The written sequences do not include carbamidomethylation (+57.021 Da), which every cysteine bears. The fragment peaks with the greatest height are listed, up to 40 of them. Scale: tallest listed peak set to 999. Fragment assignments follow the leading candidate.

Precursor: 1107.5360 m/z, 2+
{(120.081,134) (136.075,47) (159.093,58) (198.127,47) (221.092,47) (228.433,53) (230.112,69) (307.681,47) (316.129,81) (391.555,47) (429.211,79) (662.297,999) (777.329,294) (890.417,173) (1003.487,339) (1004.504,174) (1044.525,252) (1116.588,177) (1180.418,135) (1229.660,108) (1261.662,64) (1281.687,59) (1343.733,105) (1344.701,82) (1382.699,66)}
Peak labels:
y6	662.297
y7 +D	777.329
y8 +L	890.417
y9 +L	1003.487
y10 +I	1116.588
y11 +L	1229.660
b2 +GY	221.092
imm. F	120.081
imm. Y	136.075
Putative peptide: GYFDQM[Oxidation]LNLILLDPSDDTK (prob. 90%)
Mods: oxidation on M6 | Formula: C98H152N22O34S | Mass error: +0.6 ppm | Bonds covered: 7 of 18 | Organism: Homo sapiens | Measured neutral mass: 2213.057 Da | Order not shown by the fragments: G1-Y2, F3-N8, P14-K19

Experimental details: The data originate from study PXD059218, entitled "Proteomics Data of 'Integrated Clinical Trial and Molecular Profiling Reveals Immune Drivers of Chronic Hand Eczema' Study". Taxon: Homo sapiens. The proteins were cleaved with trypsin. Instrument: Orbitrap Exploris 480 (fragmentation by HCD).